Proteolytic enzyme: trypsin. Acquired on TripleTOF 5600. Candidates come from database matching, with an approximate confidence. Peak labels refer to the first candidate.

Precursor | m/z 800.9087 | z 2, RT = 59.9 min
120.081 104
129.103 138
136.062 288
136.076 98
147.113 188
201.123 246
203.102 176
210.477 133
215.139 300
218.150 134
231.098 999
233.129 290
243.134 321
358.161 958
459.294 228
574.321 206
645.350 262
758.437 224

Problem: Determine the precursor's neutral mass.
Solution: By the relation M = (m/z − 1.00728) × 2, M is 1599.803 Da.

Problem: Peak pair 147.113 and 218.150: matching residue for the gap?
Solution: Difference 71.037, in line with alanine (A) (residue mass 71.037).

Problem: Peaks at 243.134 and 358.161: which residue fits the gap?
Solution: The gap amounts to 115.027; the matching residue is aspartate (D) at residue mass 115.027.

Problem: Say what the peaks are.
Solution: 129.103 [y1-18], 147.113 [y1], 201.123 [y2-17], 215.139 [a2], 218.150 [y2], 243.134 [b2], 358.161 [b3], 459.294 [y4], 574.321 [y5], 758.437 [y7]

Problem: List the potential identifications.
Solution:
#1 IEDIDQEIADLQAK [0.99]

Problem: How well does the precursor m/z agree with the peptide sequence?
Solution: Using the theoretical m/z of 800.9069, one obtains an error of +2.3 ppm.

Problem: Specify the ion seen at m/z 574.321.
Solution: The signal at m/z 574.321 corresponds to y5, namely the last 5 residues (DLQAK), charge 1+.